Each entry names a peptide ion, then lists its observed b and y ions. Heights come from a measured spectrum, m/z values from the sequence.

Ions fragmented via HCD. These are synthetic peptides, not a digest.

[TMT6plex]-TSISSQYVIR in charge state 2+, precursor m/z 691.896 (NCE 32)
  175.119;100 "y1"
  331.218;33 "b1"
  418.250;33 "b2"
  531.334;33 "b3"
  618.366;17 "b4"
  833.457;100 "b6"
  852.457;50 "y7"
  965.541;17 "y8"
  996.520;83 "b7"
  1052.573;67 "y9"
  1095.588;67 "b8"

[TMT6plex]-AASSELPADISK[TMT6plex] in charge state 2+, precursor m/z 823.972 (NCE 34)
  301.207;42 "b1"
  372.244;37 "b2"
  376.276;32 "y1"
  430.258;2 "y6 2+"
  459.276;27 "b3"
  463.308;42 "y2"
  546.308;17 "b4"
  576.392;80 "y3"
  675.351;97 "b5"
  691.419;14 "y4"
  762.456;6 "y5"
  788.435;86 "b6"
  859.509;100 "y6"
  885.488;3 "b7"
  956.525;5 "b8"
  972.593;17 "y7"
  1071.552;32 "b9"
  1101.635;5 "y8"
  1184.636;6 "b10"
  1188.667;6 "y9"
  1271.668;3 "b11"
  1275.699;8 "y10"
  1346.736;6 "y11"

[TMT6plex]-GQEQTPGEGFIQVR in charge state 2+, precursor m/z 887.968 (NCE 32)
  175.119;47 "y1"
  274.187;7 "y2"
  287.192;20 "b1"
  402.246;13 "y3"
  415.250;33 "b2"
  544.293;47 "b3"
  672.351;60 "b4"
  719.420;53 "y6"
  773.399;100 "b5"
  905.484;7 "y8"
  1002.537;100 "y9"
  1056.516;27 "b8"
  1103.584;27 "y10"
  1113.537;20 "b9"
  1231.643;27 "y11"
  1260.606;27 "b10"
  1360.686;13 "y12"
  1373.690;13 "b11"
  1501.748;13 "b12"
  1600.817;13 "b13"

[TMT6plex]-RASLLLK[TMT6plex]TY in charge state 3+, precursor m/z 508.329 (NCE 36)
  182.081;21 "y1"
  193.639;7 "b1 2+"
  272.674;12 "b3 2+"
  283.129;20 "y2"
  329.216;16 "b4 2+"
  385.758;29 "b5 2+"
  442.300;25 "b6 2+"
  544.340;3 "b3"
  620.929;29 "b7 2+"
  640.387;100 "y3"
  657.424;19 "b4"
  753.471;73 "y4"
  770.509;26 "b5"
  866.555;21 "y5"
  883.593;21 "b6"

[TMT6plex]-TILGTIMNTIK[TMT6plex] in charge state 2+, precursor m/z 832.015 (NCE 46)
  331.218;100 "b1"
  376.276;47 "y1"
  444.302;56 "b2"
  489.360;16 "y2"
  557.386;29 "b3"
  590.407;11 "y3"
  614.407;32 "b4"
  704.450;9 "y4"
  715.455;37 "b5"
  828.539;13 "b6"
  835.491;8 "y5"
  948.575;2 "y6"
  959.580;6 "b7"
  1073.623;5 "b8"
  1106.644;3 "y8"
  1219.728;1 "y9"

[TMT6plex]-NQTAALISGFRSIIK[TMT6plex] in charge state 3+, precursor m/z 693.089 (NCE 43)
  344.213;43 "b1"
  376.276;100 "y1"
  423.292;3 "y5 2+"
  472.272;27 "b2"
  489.360;58 "y2"
  496.826;3 "y6 2+"
  525.337;5 "y7 2+"
  568.853;5 "y8 2+"
  573.319;27 "b3"
  602.444;20 "y3"
  625.395;5 "y9 2+"
  644.357;35 "b4"
  681.937;3 "y10 2+"
  689.476;27 "y4"
  694.896;7 "b11 2+"
  715.394;72 "b5"
  717.456;7 "y11 2+"
  738.412;5 "b12 2+"
  752.974;5 "y12 2+"
  794.954;3 "b13 2+"
  803.498;8 "y13 2+"
  828.478;37 "b6"
  851.496;5 "b14 2+"
  867.527;8 "y14 2+"
  941.562;10 "b7"
  1028.594;7 "b8"
  1049.667;2 "y7"
  1136.699;8 "y8"
  1249.783;5 "y9"
  1362.867;3 "y10"
  1433.904;2 "y11"

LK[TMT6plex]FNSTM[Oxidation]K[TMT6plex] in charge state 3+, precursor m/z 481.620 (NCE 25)
  262.159;17 "y2 2+"
  312.683;33 "y3 2+"
  356.199;17 "y4 2+"
  366.734;17 "b4 2+"
  376.276;75 "y1"
  410.250;17 "b5 2+"
  413.221;8 "y5 2+"
  471.349;92 "b2"
  486.755;8 "y6 2+"
  523.311;100 "y2"
  618.418;42 "b3"
  624.359;50 "y3"
  711.391;42 "y4"
  732.461;50 "b4"
  819.493;17 "b5"